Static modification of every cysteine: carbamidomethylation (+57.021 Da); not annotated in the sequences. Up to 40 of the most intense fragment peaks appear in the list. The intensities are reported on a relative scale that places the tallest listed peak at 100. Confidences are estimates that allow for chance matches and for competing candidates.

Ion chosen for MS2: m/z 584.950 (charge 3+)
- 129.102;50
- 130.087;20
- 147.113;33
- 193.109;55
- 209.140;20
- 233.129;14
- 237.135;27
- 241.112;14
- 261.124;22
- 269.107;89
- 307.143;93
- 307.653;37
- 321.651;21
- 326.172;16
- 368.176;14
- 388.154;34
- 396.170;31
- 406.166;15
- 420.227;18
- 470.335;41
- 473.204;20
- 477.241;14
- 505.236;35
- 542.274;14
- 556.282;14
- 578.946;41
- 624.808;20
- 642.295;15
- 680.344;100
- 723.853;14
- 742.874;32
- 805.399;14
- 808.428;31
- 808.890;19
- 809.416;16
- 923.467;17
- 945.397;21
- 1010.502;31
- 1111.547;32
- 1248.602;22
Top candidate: HMHVHTSDKPYLCK (tentative) or HMHVHTSDKPYICK (tentative)
Mass alone cannot separate the I and L versions.
Identified fragments for the first candidate: 147.113 -> y1, 307.143 -> y2, 420.227 -> y3, 680.344 -> y5, 808.428 -> y6, 923.467 -> y7, 1010.502 -> y8, 1111.547 -> y9, 556.282 -> y9 2+, 1248.602 -> y10, 624.808 -> y10 2+, 742.874 -> y12 2+, 269.107 -> b2, 406.166 -> b3, 505.236 -> b4, 642.295 -> b5, 321.651 -> b5 2+, 945.397 -> b8, 473.204 -> b8 2+, 723.853 -> b12 2+, 129.102 -> y1-H2O, 130.087 -> y1-NH3, 388.154 -> b3-H2O, 241.112 -> a2, 477.241 -> a4, 578.946 -> prec-H2O 3+, 209.140 -> internal HV-CO, 233.129 -> internal PY-CO, 237.135 -> internal HV, 261.124 -> internal PY, 368.176 -> internal MHV

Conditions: Sample origin: Homo sapiens. Conditions of this sample: strain: U2OS; treatment: untreated; time: 0 h; extract: His10-SUMO-2 conjugate purification (denaturing). Enzymatic digestion was performed using trypsin. Spectra were acquired by HCD fragmentation.